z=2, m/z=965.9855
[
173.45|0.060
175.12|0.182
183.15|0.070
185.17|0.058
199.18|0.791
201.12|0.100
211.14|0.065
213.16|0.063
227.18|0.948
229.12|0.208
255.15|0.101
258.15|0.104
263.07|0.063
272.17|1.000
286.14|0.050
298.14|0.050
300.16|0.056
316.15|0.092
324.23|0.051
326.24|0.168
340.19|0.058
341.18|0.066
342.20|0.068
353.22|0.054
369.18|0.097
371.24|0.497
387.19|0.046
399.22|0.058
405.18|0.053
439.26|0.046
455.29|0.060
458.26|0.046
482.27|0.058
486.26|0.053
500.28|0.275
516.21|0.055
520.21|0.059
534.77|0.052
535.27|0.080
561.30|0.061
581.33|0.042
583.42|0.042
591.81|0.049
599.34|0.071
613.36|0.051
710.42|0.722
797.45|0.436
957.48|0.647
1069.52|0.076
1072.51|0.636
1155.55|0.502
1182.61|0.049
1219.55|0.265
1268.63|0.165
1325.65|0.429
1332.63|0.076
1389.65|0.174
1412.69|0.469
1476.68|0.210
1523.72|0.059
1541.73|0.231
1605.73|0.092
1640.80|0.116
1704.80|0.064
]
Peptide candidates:
1. LIVESGLM[+15.9949]DC[+57.0215]SPIEVPR, probability 99%
Chemical formula: C82H139N21O28S2; Calculated mass: 1929.9540 Da; Mass error: +1.3 ppm; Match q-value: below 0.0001; Measured neutral mass: 1929.956 Da; Order not shown by the fragments: none
Peaks accounted for:
[
173.45|0.060 <?>
175.12|0.182 <y1>
183.15|0.070 <PI-CO internal>
185.17|0.058 <IV-CO internal>
199.18|0.791 <a2>
201.12|0.100 <VE-CO internal>
211.14|0.065 <PI internal>
213.16|0.063 <IV internal>
227.18|0.948 <b2>
229.12|0.208 <VE internal>
255.15|0.101 <y2-NH3>
258.15|0.104 <SGL internal>
263.07|0.063 <M[+15.9949]D internal>
272.17|1.000 <y2>
286.14|0.050 <?>
298.14|0.050 <VES-H2O internal>
300.16|0.056 <?>
316.15|0.092 <VES internal>
324.23|0.051 <?>
326.24|0.168 <b3>
340.19|0.058 <PIE internal>
341.18|0.066 <?>
342.20|0.068 <IVE internal>
353.22|0.054 <?>
369.18|0.097 <?>
371.24|0.497 <y3>
387.19|0.046 <ESGL internal>
399.22|0.058 <?>
405.18|0.053 <SGLM[+15.9949] internal>
439.26|0.046 <PIEV internal>
455.29|0.060 <b4>
458.26|0.046 <?>
482.27|0.058 <?>
486.26|0.053 <?>
500.28|0.275 <y4>
516.21|0.055 <?>
520.21|0.059 <?>
534.77|0.052 <?>
535.27|0.080 <?>
561.30|0.061 <?>
581.33|0.042 <b6-H2O>
583.42|0.042 <?>
591.81|0.049 <?>
599.34|0.071 <b6>
613.36|0.051 <y5>
710.42|0.722 <y6>
797.45|0.436 <y7>
957.48|0.647 <y8>
1069.52|0.076 <?>
1072.51|0.636 <y9>
1155.55|0.502 <y10-CH4SO>
1182.61|0.049 <?>
1219.55|0.265 <y10>
1268.63|0.165 <y11-CH4SO>
1325.65|0.429 <y12-CH4SO>
1332.63|0.076 <y11>
1389.65|0.174 <y12>
1412.69|0.469 <y13-CH4SO>
1476.68|0.210 <y13>
1523.72|0.059 <?>
1541.73|0.231 <y14-CH4SO>
1605.73|0.092 <y14>
1640.80|0.116 <y15-CH4SO>
1704.80|0.064 <y15>
]

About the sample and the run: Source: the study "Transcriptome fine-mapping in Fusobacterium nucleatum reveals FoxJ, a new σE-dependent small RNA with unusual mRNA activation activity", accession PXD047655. The sample originates from Fusobacterium nucleatum subsp. nucleatum ATCC 23726. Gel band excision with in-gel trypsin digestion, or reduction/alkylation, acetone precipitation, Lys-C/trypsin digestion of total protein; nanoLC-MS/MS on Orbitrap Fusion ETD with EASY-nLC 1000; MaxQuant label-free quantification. Sample details: strain: ATCC 23726; material: cells; genome: NZ_CP028109.1. The proteins had been digested by trypsin. The fragmentation method was HCD, and the measurements were made on Orbitrap Fusion.